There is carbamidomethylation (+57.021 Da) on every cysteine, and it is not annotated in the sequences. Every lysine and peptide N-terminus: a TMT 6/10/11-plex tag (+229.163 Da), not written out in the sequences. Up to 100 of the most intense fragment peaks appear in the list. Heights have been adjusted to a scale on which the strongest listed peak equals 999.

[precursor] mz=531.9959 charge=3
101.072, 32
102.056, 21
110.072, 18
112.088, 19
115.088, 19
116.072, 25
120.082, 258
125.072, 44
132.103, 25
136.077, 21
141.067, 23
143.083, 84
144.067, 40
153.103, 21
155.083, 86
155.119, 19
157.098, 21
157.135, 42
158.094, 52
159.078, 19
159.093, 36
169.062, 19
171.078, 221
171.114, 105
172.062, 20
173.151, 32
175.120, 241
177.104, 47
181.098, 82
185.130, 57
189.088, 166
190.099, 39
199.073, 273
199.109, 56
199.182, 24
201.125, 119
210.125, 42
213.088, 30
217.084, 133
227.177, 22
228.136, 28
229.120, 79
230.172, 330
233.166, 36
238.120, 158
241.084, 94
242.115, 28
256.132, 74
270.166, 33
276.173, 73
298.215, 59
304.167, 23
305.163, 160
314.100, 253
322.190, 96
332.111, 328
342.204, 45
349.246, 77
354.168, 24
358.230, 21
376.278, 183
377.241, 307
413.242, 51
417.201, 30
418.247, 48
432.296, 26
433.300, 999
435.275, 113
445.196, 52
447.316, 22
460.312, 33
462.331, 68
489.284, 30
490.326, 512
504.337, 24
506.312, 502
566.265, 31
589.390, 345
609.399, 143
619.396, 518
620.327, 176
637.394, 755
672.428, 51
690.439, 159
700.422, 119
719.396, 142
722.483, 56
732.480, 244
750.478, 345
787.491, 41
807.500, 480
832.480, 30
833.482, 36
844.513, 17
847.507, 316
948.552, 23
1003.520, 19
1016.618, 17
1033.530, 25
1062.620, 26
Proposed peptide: FLFLGPTGVGK (prob. 99%)
Elemental formula: C72[13C]8H126N14[15N]2O17 | Mass error: -2.3 ppm | Intensity explained: 49% | Termini: one end was not made by the enzyme | Order taken from the database: none
Peaks accounted for: y1 = 376.278, y2 = 433.300, y4 = 589.390, y5 = 690.439, y6 = 787.491, y7 = 844.513, b1 = 377.241, b2 = 490.326, b3 = 637.394, b4 = 750.478, b5 = 807.500, b8 = 1062.620, y5-H2O = 672.428, a1 = 349.246, a2 = 462.331, a3 = 609.399, a4 = 722.483, internal TG-H2O = 141.067, internal GP = 155.083, internal GV = 157.098, internal TG = 159.078, internal LG = 171.114, internal PT-H2O = 181.098, internal PT = 199.109, internal GPT-H2O = 238.120, internal GPT = 256.132, immonium F = 120.082, cleaved tag = 230.172

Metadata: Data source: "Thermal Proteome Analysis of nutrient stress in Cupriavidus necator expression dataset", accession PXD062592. Species of origin: Cupriavidus necator H16. Digest: trypsin. Mass spectrometer used: Q Exactive. Note that fragments of known charge are reported as if singly charged.